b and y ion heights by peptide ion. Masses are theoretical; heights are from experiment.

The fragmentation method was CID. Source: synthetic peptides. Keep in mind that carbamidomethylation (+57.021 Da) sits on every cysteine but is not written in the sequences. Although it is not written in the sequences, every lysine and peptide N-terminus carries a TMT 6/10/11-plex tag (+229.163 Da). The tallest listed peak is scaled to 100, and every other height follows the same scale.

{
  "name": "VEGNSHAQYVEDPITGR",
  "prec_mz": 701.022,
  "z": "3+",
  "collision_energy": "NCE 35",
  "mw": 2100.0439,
  "mz": [329.239,333.188,427.222,446.272,458.281,462.740,515.303,525.267,526.770,543.325,589.296,608.301,624.815,629.346,657.836,658.352,716.378,722.357,779.870,787.394,822.392,853.437,884.939,886.463,924.474,935.463,963.973,1049.526,1052.532,1177.585,1248.622],
  "intensity": [2,2,25,7,4,30,2,2,55,100,1,61,2,6,24,26,17,15,63,22,2,12,3,26,7,2,3,22,2,11,8],
  "assignment": ["b1","y3","b6++","y4","b2","b7++","b3","y9++","b8++","y5","y10++","b9++","y11++","b4","b10++","y6","b5","b11++","b12++","y7","y15++","b6","b14++","y8","b7","b15++","b16++","y9","b8","y10","y11"]
}

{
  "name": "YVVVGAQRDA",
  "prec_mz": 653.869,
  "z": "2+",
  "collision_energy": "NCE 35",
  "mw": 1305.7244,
  "mz": [361.183,393.234,489.242,492.302,551.832,591.370,609.346,617.300,690.439,716.369,747.460,815.437,818.497,914.505,946.556],
  "intensity": [2,33,3,38,37,48,100,26,33,26,19,39,22,41,10],
  "assignment": ["y3","b1","y4","b2","b8++","b3","b9++","y6","b4","y7","b5","y8","b6","y9","b7"]
}

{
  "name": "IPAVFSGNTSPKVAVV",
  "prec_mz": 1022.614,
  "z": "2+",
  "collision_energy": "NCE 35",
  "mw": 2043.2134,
  "mz": [343.254,387.260,440.307,511.344,610.413,644.377,717.911,744.518,757.481,767.446,829.488,841.571,844.513,851.490,879.022,901.534,914.540,928.603,964.074,1029.651,1116.625,1143.693,1200.715,1203.657,1287.747,1434.815,1533.884,1604.921,1701.974],
  "intensity": [27,2,2,10,16,1,2,2,17,1,27,48,12,23,46,5,71,18,100,7,7,7,18,16,24,31,6,2,90],
  "assignment": ["b1","y4","b2","b3","b4","y11++","y12++","y5","b5","y13++","b12++","y6","b6","y15++","b13++","b7","b14++","y7","b15++","y8","b9","y9","y10","b10","y11","y12","y13","y14","y15"]
}

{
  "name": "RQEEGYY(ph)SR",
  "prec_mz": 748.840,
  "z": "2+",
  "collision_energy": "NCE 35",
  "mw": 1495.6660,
  "mz": [262.151,386.271,427.658,496.754,505.181,514.330,556.208,618.268,643.372,661.784,668.244,725.265,772.415,829.437,854.308,983.351,992.500,1111.409,1235.530,1322.562],
  "intensity": [4,28,2,6,14,20,1,11,77,23,22,100,94,8,11,6,16,1,5,13],
  "assignment": ["y2","b1","y6++","b6++","y3","b2","y8++","b7++","b3","b8++","y4","y5","b4","b5","y6","y7","b6","y8","b7","b8"]
}